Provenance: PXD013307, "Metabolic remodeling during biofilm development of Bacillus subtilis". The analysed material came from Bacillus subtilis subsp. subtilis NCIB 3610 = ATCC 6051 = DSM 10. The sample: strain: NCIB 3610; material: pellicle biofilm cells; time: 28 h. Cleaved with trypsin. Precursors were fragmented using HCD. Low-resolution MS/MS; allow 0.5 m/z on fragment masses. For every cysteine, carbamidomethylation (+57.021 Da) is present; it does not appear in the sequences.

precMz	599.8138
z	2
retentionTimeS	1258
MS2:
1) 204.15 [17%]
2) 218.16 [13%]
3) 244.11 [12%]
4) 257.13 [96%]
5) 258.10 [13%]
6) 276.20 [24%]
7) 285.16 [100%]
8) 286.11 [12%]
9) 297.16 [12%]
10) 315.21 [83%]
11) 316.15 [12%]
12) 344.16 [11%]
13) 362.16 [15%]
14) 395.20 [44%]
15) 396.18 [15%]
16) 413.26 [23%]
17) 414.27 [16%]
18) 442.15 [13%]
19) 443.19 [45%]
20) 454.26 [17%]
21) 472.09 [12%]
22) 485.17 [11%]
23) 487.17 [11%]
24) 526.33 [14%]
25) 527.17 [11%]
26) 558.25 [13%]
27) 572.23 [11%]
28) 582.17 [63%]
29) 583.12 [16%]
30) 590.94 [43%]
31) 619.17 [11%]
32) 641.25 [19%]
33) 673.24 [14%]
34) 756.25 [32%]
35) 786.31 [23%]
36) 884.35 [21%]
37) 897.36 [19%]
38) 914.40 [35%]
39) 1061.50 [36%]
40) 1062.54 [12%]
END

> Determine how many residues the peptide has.
The peptide has 10 residues.

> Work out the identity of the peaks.
  218.16 y2+
  257.13 a2+
  285.16 b2+
  297.16 y3-H2O+
  315.21 y3+
  395.20 b3-H2O+
  413.26 b3+
  443.19 y4+
  526.33 b4+
  558.25 y5+
  590.94 precursor-H2O++
  641.25 b5+
  673.24 y6+
  756.25 b6+
  786.31 y7+
  884.35 b7+
  897.36 y8-NH3+
  914.40 y8+
  1061.50 y9+
  1062.54 y9+ M+1

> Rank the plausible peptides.
HFQLDDKPAK
Reliability: very high, 99%

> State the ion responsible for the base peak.
Peak m/z 285.16 -> b2+: the first 2 residues (HF), charge 1+.